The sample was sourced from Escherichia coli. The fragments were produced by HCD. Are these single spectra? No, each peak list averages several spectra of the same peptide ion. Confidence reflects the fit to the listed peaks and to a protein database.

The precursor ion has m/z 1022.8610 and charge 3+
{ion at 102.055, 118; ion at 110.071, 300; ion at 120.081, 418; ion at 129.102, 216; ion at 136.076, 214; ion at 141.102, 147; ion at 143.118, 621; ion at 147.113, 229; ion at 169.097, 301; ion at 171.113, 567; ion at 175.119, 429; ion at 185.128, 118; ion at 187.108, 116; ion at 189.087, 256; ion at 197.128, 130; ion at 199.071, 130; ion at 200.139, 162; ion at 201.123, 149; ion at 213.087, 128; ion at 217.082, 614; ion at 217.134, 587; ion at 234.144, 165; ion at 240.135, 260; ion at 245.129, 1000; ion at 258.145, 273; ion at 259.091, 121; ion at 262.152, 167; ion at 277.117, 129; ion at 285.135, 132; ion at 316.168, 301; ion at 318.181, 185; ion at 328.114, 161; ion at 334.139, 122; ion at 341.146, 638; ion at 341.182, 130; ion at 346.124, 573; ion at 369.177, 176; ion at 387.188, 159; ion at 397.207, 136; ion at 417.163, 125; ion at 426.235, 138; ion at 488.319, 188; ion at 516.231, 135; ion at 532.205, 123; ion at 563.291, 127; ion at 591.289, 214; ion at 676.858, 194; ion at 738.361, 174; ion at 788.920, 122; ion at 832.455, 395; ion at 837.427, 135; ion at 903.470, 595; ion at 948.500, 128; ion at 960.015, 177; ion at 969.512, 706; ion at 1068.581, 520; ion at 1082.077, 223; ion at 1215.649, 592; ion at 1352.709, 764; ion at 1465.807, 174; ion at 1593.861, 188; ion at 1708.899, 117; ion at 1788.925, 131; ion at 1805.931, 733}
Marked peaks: 102.055 -> Imm-E; 110.071 -> Imm-H; 120.081 -> Imm-F; 141.102 -> internal AP-CO; 143.118 -> a2; 169.097 -> internal AP; 171.113 -> b2; 175.119 -> y1; 185.128 -> internal LA; 187.108 -> internal VS; 189.087 -> internal SE-CO; 199.071 -> internal SE-H2O; 201.123 -> internal LS; 213.087 -> internal PD; 217.082 -> internal SE; 217.134 -> internal PF-CO; 240.135 -> b3-H2O; 245.129 -> internal PF; 258.145 -> b3; 259.091 -> internal EE; 262.152 -> y2; 277.117 -> internal EF; 285.135 -> internal HF; 316.168 -> internal APF; 318.181 -> internal FGL; 328.114 -> internal SEE-H2O; 334.139 -> internal EFG; 341.146 -> internal PDQ; 346.124 -> internal SEE; 369.177 -> b4-H2O; 387.188 -> b4; 488.319 -> y4; 516.231 -> b5; 591.289 -> internal PDQIH; 676.858 -> y11++; 738.361 -> internal PDQIHF; 788.920 -> y13-NH3++; 832.455 -> y7; 903.470 -> y15++; 960.015 -> y16++; 969.512 -> y8; 1068.581 -> y9; 1082.077 -> y18++; 1215.649 -> y10; 1352.709 -> y11; 1593.861 -> y13; 1805.931 -> y15
ID: AVSEEFGLAPFLPDQIHFVHSQELLSR
Posterior probability: 99%
Molecular formula: C141H212N36O41 | Theoretical neutral mass: 3065.5611 Da | Share of listed intensity explained: 86% | Organism: Escherichia coli